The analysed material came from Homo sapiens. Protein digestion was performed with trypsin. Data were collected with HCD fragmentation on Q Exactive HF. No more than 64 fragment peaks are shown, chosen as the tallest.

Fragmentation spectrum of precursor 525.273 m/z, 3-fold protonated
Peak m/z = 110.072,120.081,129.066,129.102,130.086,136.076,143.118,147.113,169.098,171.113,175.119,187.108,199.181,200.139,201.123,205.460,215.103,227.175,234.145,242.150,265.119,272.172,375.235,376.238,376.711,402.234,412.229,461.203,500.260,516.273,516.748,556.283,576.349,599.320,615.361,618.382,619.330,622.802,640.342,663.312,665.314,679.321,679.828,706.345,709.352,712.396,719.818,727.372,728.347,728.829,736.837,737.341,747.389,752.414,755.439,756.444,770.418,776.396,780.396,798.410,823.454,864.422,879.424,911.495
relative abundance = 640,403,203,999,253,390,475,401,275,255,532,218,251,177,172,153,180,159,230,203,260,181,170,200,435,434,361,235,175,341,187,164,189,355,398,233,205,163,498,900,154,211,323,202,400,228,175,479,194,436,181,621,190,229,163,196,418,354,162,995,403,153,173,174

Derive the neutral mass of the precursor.
1572.797 Da, i.e. (m/z − 1.00728) × 3.

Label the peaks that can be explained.
129.102 (y1-H2O) | 798.410 (b8) | 663.312 (y6) | 175.119 (b3-H2O²⁺) | 640.342 (b6) | 727.372 (b7) | 402.234 (y4) | 770.418 (a8) | 147.113 (y1) | 709.352 (y14²⁺) | 776.396 (y7) | 516.273 (y5) | 130.086 (y1-NH3) | 234.145 (y2) | 712.396 (y7-CH4SO) | 911.495 (b9) | 780.396 (b8-H2O)

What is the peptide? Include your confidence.
RPISADSAIM(ox)NPASK (0.99)

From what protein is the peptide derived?
Clathrin heavy chain 1 (CLTC, Q00610), residues 64 to 78.

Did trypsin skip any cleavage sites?
Missed sites: 0.

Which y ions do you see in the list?
y1, y2, y4, y5, y6, y7 and y14.

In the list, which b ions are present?
b6, b7, b8 and b9.